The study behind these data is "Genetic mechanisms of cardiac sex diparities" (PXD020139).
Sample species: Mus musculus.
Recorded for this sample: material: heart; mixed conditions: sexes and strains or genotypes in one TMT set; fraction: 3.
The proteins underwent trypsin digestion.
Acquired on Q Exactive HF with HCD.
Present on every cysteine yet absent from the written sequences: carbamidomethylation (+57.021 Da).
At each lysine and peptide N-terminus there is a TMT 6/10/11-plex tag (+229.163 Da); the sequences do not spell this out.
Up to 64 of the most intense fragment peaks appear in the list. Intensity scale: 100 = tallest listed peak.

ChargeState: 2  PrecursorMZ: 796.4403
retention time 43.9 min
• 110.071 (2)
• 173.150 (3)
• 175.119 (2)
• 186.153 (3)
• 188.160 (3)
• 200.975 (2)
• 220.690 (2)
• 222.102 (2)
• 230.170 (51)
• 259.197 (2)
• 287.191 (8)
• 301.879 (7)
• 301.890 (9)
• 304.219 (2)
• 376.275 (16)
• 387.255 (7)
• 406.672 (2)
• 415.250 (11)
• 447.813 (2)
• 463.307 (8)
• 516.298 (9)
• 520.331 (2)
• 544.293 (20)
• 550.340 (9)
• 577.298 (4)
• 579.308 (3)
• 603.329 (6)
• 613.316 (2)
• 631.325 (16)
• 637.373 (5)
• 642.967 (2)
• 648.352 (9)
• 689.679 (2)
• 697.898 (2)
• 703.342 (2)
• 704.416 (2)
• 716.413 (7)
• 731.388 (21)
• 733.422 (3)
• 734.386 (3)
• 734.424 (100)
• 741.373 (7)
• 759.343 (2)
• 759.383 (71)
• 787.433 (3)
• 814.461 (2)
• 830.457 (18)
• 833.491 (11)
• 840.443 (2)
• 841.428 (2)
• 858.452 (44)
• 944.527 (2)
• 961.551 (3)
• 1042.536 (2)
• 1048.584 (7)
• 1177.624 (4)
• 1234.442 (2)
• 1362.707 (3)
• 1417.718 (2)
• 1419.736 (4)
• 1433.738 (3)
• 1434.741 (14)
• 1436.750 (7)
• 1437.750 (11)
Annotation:
* 230.170 = whole tag
* 259.197 = a1
* 287.191 = b1
* 376.275 = y1
* 387.255 = a2
* 415.250 = b2
* 463.307 = y2
* 516.298 = a3
* 544.293 = b3
* 550.340 = y3
* 603.329 = a4
* 613.316 = b4-H2O
* 631.325 = b4
* 637.373 = y4
* 716.413 = y5-H2O
* 731.388 = a5
* 734.424 = y5
* 741.373 = b5-H2O
* 759.383 = b5
* 787.433 = p-H2O++
* 830.457 = a6
* 833.491 = y6
* 840.443 = b6-H2O
* 841.428 = b6-NH3
* 858.452 = b6
* 944.527 = y7-NH3
* 961.551 = y7
* 1042.536 = b8
* 1048.584 = y8
* 1177.624 = y9
Sequence: GQESQVPSSSK
Probability: 99%
Not ruled out: none
Elemental formula: C61[13C]8H116N16[15N]2O24; Error: +2.6 ppm; Share of listed intensity explained: 79%; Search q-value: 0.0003; Precursor neutral mass: 1590.866 Da; Order not fixed by the main ion series: none